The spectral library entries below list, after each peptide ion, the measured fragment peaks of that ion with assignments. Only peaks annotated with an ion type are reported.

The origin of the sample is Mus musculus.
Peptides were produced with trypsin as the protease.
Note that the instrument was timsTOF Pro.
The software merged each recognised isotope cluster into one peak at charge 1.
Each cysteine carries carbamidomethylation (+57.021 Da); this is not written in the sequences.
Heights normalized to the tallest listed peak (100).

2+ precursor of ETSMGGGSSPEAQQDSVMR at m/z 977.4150
	[488.178,21] <b5-H2O>
	[602.221,46] <b7-H2O>
	[607.297,14] <y5>
	[620.233,14] <b7>
	[707.265,21] <b8>
	[735.333,40] <y6>
	[776.279,19] <b9-H2O>
	[818.849,12] <y16++>
	[862.377,15] <y17++>
	[863.394,28] <y7>
	[934.433,36] <y8>
	[968.911,11] <parent-NH3++>
	[1142.511,25] <y10-H2O>
	[1160.535,100] <y10>
	[1247.583,21] <y11>
	[1505.667,14] <y15>
Estimated probability: 99%

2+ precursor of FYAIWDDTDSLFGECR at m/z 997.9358
	[302.110,9] <internal-WD>
	[311.136,59] <b2>
	[316.148,7] <internal-DSL>
	[335.147,7] <y2>
	[464.196,7] <y3>
	[467.262,56] <a4>
	[495.257,42] <b4>
	[521.210,50] <y4>
	[668.281,78] <y5>
	[681.335,43] <b5>
	[781.360,17] <y6>
	[796.366,16] <b6>
	[868.394,50] <y7>
	[911.386,6] <b7>
	[924.415,7] <y15++>
	[983.431,12] <y8>
	[1084.462,18] <y9>
	[1199.497,33] <y10>
	[1314.524,99] <y11>
	[1482.589,17] <y12-H2O>
	[1500.603,100] <y12>
	[1613.694,7] <y13>
	[1684.732,10] <y14>
	[1994.859,42] <parent>
Estimated probability: 99%

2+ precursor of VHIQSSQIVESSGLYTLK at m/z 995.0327
	[237.130,25] <b2>
	[260.191,16] <y2>
	[350.212,38] <b3>
	[478.274,58] <b4>
	[524.299,15] <y4>
	[537.308,18] <a5>
	[565.308,14] <b5>
	[652.334,12] <b6>
	[762.391,13] <b7-H2O>
	[780.393,35] <b7>
	[868.487,11] <y8>
	[875.470,33] <b8-H2O>
	[893.479,38] <b8>
	[986.524,15] <parent-NH3++>
	[992.540,18] <b9>
	[1121.591,16] <b10>
	[1889.986,100] <y17>
Estimated probability: 99%

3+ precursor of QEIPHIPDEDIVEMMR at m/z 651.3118
	[306.156,3] <y2>
	[353.177,2] <b3-H2O>
	[354.167,4] <b3-NH3>
	[371.195,3] <b3>
	[437.200,10] <y3>
	[450.233,3] <b4-H2O>
	[457.155,14] <internal-PDED>
	[548.223,4] <y4-H2O>
	[560.285,8] <internal-PHIPD>
	[566.241,74] <y4>
	[587.291,21] <b5-H2O>
	[587.769,6] <b10++>
	[588.283,14] <b5-NH3>
	[605.301,16] <b5>
	[665.308,100] <y5>
	[689.329,2] <internal-PHIPDE>
	[690.392,8] <a6>
	[701.364,22] <b6-NH3>
	[718.389,13] <b6>
	[742.851,2] <y12++>
	[778.395,6] <y6>
	[791.371,7] <y13++>
	[893.424,20] <y7>
	[912.459,2] <b8-H2O>
	[913.442,4] <b8-NH3>
	[1042.490,7] <b9-NH3>
	[1137.493,10] <y9>
	[1157.516,43] <b10-NH3>
	[1174.534,8] <b10>
	[1234.545,53] <y10>
	[1270.607,7] <b11-NH3>
	[1287.622,4] <b11>
	[1694.831,7] <y14>
Estimated probability: 99%